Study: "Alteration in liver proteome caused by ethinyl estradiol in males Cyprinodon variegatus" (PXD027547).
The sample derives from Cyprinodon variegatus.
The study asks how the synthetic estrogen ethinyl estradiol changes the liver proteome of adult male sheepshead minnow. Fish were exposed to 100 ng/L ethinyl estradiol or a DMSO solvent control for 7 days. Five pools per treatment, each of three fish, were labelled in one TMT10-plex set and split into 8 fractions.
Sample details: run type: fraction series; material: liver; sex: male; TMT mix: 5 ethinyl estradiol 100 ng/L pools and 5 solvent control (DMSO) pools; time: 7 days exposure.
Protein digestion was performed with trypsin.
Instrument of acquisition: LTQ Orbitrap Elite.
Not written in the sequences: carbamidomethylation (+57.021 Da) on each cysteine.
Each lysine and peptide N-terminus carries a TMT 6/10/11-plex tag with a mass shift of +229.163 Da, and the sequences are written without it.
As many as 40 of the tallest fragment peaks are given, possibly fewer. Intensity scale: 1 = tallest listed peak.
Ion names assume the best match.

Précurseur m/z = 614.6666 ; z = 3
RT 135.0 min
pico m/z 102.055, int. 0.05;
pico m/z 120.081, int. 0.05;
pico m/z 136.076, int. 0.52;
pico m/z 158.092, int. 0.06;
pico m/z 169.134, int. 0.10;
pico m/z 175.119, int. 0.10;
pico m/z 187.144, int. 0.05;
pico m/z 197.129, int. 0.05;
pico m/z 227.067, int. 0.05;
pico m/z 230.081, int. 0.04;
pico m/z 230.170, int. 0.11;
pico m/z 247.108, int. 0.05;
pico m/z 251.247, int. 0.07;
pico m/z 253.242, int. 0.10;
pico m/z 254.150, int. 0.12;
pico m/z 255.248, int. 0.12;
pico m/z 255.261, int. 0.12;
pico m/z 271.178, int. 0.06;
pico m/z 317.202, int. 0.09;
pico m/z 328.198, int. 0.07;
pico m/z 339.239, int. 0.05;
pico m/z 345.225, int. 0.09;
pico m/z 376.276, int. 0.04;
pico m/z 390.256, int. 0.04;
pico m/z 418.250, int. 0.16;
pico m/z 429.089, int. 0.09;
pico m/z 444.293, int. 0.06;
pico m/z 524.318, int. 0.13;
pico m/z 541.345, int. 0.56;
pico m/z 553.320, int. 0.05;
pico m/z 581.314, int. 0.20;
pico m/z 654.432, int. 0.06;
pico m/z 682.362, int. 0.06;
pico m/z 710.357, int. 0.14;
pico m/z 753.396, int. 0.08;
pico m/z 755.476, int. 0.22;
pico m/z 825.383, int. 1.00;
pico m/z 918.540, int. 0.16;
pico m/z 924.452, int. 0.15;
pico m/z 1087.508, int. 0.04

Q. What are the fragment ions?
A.
175.119  y1 +R
345.225  y3 +GI
444.293  y4 +V
541.345  y5 +P
271.178  y5 2+
654.432  y6 +L
755.476  y7 +T
918.540  y8 +Y
317.202  b1 +S
418.250  b2 +T
581.314  b3 +Y
710.357  b4 +E
825.383  b5 +D
924.452  b6 +V
1087.508  b7 +Y
158.092  y1-NH3
328.198  y3-NH3
524.318  y5-NH3
390.256  a2
553.320  a3
682.362  a4
169.134  int PV-CO
197.129  int PV
254.150  int PVG
102.055  E immonium
136.076  Y immonium
230.170  whole tag

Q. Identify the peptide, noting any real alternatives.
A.
  STYEDVYTLPVGIR, secure, 99%